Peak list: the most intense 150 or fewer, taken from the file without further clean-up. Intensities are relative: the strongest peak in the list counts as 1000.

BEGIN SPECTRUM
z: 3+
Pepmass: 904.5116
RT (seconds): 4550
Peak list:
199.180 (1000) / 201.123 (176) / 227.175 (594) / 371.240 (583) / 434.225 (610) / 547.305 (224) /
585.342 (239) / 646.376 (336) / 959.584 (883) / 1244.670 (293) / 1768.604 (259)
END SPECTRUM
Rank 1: ILASLDSVQHFLTNNVSLIVIGETK 60% / none of these 40%
Observed mass: 2710.513 Da
What each peak is: [(434.225, "y4"), (547.305, "y5 +I"), (646.376, "y6 +V"), (959.584, "y9 +SLI"), (227.175, "b2 +IL"), (199.180, "a2"), (201.123, "int SL")]

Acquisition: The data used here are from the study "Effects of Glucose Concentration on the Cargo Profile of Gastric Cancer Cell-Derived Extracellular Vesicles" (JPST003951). The sample was sourced from Mus musculus. The study asks how glucose availability shapes the cargo of extracellular vesicles released by gastric cancer cells. GAN-KP mouse gastric cancer cells were cultured in normal glucose, high glucose or long-term high glucose (a model of chronic diabetes), and EVs from the conditioned media were profiled by proteomics and transcriptomics. The sample: strain: GAN-KP gastric cancer cells; material: extracellular vesicles from conditioned medium. Enzymatic digestion was performed using trypsin. Note that the instrument was Q Exactive.